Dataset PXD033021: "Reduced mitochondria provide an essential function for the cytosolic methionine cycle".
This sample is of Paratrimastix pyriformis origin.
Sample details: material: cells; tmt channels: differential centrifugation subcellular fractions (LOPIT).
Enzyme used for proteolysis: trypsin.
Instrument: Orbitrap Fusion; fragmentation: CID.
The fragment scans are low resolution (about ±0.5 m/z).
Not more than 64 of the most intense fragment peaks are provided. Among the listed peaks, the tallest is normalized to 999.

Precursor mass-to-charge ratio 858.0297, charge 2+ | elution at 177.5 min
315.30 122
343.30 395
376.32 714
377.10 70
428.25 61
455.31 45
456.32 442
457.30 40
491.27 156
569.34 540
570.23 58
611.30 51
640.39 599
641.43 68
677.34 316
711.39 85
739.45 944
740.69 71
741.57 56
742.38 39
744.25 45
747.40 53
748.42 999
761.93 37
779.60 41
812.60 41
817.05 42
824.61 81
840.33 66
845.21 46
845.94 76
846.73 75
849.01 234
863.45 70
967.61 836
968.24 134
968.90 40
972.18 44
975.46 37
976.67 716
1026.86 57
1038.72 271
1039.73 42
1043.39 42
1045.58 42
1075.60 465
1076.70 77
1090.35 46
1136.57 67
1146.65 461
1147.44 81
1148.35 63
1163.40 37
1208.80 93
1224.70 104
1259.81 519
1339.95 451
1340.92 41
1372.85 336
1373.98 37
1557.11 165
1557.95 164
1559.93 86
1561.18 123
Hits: {"[+229.1629]-LLLAVLDAWDK[+229.1629]": "high, 99%"}
PTMs: a TMT 6/10/11-plex tag on the N-terminus and a TMT 6/10/11-plex tag on K11; Molecular formula: C76[13C]8H137N15[15N]2O20; Monoisotopic mass: 1714.0435 Da; Share of listed intensity explained: 82%; Source protein: Alpha-soluble NSF attachment protein (PAPYR_4886, A0ABQ8UKZ0); Protein's organism: Paratrimastix pyriformis; Order not fixed by the main ion series: none
Fragment ions: 315.30 -> a1, 343.30 -> b1, 376.32 -> y1, 428.25 -> a2, 456.32 -> b2, 457.30 -> b2 isotope, 491.27 -> y2, 569.34 -> b3, 570.23 -> b3 isotope, 640.39 -> b4, 641.43 -> b4 isotope, 677.34 -> y3, 739.45 -> b5, 748.42 -> y4, 824.61 -> a6, 849.01 -> precursor-H2O 2+, 863.45 -> y5, 967.61 -> b7, 976.67 -> y6, 1038.72 -> b8, 1039.73 -> b8 isotope, 1075.60 -> y7, 1076.70 -> y7 isotope, 1146.65 -> y8, 1224.70 -> b9, 1259.81 -> y9, 1339.95 -> b10, 1340.92 -> b10 isotope, 1372.85 -> y10, 1373.98 -> y10 isotope